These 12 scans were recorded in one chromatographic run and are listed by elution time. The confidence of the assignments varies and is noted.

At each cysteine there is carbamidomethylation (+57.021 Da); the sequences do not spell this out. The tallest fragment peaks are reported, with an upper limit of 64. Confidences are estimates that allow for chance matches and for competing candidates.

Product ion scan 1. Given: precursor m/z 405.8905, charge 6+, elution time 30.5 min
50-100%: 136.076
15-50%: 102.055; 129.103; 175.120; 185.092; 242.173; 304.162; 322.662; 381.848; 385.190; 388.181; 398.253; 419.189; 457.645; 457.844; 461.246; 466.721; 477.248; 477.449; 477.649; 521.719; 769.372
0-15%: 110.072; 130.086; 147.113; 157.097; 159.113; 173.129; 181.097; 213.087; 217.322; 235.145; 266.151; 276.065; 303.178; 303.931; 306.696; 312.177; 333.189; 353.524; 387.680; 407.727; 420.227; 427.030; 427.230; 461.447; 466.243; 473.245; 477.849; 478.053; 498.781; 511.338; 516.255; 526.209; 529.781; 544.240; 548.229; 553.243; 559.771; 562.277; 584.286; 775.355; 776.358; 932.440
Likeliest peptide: none found
Neutral mass: 2429.299 Da

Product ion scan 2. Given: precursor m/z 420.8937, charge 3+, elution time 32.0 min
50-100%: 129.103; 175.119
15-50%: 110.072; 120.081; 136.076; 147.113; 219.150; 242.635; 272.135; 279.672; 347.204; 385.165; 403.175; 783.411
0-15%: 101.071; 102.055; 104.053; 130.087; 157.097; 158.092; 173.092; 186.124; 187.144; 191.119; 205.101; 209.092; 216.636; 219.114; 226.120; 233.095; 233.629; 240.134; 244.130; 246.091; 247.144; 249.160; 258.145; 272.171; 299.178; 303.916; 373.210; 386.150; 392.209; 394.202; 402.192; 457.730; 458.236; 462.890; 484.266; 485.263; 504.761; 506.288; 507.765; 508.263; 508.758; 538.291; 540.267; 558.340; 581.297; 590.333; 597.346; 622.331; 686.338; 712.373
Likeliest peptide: unidentified
Neutral mass: 1259.659 Da

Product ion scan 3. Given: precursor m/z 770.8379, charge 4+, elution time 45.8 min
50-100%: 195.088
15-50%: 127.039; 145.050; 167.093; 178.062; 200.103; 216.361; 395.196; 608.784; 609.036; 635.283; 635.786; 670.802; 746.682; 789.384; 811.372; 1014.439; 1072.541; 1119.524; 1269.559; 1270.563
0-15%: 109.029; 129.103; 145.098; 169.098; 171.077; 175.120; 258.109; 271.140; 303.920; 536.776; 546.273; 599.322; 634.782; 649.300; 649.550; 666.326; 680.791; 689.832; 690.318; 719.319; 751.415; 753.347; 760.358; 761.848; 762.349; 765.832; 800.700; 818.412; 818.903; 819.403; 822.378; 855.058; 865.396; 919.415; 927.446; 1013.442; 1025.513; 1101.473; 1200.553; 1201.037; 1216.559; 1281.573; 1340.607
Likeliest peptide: not identified
Neutral mass: 3079.322 Da

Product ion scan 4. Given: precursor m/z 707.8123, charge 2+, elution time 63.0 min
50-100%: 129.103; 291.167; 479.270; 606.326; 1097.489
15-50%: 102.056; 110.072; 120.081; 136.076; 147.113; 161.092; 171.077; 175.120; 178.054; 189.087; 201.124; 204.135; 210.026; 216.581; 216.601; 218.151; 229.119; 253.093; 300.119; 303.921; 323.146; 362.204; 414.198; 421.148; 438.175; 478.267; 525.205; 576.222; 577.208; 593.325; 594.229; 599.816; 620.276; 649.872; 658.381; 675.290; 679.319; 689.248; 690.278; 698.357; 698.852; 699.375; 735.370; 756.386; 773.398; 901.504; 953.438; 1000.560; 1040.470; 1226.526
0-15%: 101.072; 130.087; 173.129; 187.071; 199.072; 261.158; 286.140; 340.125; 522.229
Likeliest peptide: unknown
Neutral mass: 1413.610 Da

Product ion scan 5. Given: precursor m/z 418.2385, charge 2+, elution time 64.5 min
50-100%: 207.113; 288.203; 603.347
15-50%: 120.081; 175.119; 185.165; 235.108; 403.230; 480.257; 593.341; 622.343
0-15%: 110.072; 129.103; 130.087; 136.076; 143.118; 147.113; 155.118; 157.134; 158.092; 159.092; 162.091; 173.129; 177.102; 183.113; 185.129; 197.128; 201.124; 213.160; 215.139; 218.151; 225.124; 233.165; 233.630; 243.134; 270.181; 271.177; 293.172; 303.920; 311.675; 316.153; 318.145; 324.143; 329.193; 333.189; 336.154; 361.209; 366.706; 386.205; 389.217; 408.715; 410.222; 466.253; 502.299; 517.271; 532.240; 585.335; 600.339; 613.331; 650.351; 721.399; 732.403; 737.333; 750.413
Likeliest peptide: ELIFSAR [low]; alternatively ELIFTGR [very low]
More than one peptide fits the precursor and some of the fragments.
Neutral mass: 834.462 Da
What each peak is under the best match:
ion	m/z
imm. F	120.081
y1-NH3	158.092
y1	175.119
a2	215.139
b2-H2O	225.124
b2	243.134
y3	333.189
y4	480.257
y5	593.341

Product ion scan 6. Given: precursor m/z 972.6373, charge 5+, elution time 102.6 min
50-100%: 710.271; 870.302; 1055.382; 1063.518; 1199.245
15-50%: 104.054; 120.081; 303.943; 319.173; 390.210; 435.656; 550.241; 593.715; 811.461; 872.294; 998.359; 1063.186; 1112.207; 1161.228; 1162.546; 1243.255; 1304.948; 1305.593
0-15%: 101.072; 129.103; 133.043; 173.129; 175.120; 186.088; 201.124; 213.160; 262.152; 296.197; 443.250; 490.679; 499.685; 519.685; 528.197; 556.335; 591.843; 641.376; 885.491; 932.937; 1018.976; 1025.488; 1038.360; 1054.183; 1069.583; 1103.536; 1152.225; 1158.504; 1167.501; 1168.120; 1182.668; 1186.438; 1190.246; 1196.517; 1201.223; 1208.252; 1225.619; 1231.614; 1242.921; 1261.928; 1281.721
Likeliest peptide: unknown
Neutral mass: 4858.150 Da

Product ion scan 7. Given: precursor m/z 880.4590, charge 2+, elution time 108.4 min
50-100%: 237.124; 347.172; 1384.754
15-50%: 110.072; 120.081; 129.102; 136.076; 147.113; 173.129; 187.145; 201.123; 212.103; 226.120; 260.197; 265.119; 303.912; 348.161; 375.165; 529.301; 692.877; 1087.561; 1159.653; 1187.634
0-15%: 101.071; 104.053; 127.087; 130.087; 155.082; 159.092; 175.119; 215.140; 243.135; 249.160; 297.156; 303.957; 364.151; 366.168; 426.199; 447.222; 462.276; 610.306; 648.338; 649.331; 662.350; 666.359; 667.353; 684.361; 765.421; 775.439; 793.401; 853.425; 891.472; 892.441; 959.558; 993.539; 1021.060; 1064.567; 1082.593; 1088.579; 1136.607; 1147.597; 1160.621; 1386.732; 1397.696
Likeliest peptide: unassigned
Neutral mass: 1758.903 Da
Some peaks fit a peptide that may have been co-isolated: TYTVYLELEKDFAAEVVHPGDLK, charge 3, m/z 879.79; its peaks: y1 147.113, y2 260.197, b2 265.119, b3 366.168, y5 529.301, y6 666.359, y7 765.421, y9 993.539, y10 1064.567

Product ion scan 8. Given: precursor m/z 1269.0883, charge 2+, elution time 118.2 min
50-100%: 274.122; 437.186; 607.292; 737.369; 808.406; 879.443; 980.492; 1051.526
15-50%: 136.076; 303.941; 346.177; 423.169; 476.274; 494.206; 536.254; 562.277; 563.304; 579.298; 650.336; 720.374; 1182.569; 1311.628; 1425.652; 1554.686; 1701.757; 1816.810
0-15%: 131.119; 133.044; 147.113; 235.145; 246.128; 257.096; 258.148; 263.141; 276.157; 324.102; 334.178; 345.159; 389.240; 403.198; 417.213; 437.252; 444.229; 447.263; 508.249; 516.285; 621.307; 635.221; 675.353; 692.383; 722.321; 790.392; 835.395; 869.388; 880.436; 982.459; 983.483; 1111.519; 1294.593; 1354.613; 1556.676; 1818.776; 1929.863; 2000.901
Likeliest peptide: unassigned
Neutral mass: 2536.162 Da

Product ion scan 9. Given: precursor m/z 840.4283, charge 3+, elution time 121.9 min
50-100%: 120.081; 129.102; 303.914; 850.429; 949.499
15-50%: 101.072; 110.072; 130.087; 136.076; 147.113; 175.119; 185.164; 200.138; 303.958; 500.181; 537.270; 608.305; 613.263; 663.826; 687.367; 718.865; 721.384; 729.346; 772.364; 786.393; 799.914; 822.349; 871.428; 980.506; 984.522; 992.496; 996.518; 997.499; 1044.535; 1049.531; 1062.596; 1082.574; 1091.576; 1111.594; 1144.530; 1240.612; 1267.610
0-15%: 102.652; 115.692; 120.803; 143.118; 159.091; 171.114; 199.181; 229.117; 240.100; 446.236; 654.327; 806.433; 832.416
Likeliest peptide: unassigned
Neutral mass: 2518.263 Da

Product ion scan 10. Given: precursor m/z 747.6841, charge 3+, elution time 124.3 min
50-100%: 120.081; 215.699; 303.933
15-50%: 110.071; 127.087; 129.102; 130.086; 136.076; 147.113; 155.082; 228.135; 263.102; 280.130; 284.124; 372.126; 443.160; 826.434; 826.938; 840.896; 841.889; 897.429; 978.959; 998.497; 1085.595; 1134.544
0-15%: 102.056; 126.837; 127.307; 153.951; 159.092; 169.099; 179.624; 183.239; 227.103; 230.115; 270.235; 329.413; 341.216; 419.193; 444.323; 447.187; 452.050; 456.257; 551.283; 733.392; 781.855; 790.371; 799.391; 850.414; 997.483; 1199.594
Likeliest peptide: unknown
Neutral mass: 2240.030 Da

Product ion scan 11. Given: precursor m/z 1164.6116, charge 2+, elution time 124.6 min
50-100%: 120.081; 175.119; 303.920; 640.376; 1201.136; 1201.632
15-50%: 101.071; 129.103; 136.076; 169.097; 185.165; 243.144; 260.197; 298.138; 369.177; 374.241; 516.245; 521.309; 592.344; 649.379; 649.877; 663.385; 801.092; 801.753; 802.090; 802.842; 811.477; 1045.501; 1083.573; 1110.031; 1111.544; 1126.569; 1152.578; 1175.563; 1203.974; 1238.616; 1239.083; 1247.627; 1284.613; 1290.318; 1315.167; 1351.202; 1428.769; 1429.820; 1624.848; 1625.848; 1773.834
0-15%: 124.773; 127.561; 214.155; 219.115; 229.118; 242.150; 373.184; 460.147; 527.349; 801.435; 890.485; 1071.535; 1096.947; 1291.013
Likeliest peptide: no peptide assigned
Neutral mass: 2327.209 Da

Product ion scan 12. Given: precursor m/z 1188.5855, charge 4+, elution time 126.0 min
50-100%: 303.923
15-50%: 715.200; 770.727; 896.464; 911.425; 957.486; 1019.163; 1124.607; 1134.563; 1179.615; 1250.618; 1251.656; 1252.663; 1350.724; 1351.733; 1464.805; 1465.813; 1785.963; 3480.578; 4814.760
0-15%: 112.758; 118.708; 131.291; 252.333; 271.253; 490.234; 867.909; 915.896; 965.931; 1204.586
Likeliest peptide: no reliable match
Neutral mass: 4750.313 Da

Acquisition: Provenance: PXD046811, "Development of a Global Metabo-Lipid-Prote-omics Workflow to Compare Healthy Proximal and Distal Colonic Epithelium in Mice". Origin (species): Mus musculus. Proteins were subjected to digestion with trypsin. MS instrument: Q Exactive HF-X | fragmentation: HCD.